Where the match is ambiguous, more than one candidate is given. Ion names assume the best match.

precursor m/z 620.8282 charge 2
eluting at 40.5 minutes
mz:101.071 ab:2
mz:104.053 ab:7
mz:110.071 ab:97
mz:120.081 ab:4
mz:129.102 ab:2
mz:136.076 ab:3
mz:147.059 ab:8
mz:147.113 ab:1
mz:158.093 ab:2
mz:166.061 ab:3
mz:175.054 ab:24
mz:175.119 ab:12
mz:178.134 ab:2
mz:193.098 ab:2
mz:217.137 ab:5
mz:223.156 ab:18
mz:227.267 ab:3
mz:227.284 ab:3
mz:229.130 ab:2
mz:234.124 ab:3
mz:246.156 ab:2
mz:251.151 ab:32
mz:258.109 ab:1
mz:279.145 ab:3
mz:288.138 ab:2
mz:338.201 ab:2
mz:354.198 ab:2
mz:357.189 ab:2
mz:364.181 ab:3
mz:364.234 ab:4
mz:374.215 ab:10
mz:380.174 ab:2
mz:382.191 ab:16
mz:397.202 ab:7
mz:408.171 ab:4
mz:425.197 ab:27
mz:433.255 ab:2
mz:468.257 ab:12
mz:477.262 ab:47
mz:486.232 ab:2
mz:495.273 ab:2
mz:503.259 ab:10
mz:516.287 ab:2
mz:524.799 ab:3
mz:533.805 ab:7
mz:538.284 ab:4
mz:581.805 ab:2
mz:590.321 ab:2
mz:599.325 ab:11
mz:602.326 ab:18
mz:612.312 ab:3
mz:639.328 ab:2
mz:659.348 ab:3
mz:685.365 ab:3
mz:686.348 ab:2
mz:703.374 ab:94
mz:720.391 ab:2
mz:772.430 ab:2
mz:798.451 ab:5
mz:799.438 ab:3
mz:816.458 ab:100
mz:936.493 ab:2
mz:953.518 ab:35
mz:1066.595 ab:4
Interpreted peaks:
imm(Q)	101.071
imm(M)	104.053
imm(H)	110.071
a1+	147.059
y1-NH3+	158.093
b1+	175.054
y1+	175.119
internal LH-CO	223.156
y2-NH3+	229.130
y2+	246.156
internal LH	251.151
internal EQ	258.109
b2+	288.138
y3-NH3+	357.189
internal LHL	364.234
y3+	374.215
a3+	397.202
b3+	425.197
y8-H2O++	468.257
y8++	477.262
y4-NH3+	486.232
y4+	503.259
y9-H2O++	524.799
y9++	533.805
b4+	538.284
y5+	602.326
prec-NH3++	612.312
b5+	639.328
y6-H2O+	685.365
y6-NH3+	686.348
y6+	703.374
b6-H2O+	720.391
y7-H2O+	798.451
y7-NH3+	799.438
y7+	816.458
y8-NH3+	936.493
y8+	953.518
y9+	1066.595
Best match: (carb)-MLHLTVEQAR (fairly confident, 90%)
Mods: carbamylation on the N-terminus
Molecular formula: C52H89N17O16S
Theoretical neutral mass: 1239.6394 Da
Share of listed intensity explained: 88%

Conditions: Proteins were subjected to digestion with trypsin. MS2 fragmentation method: HCD.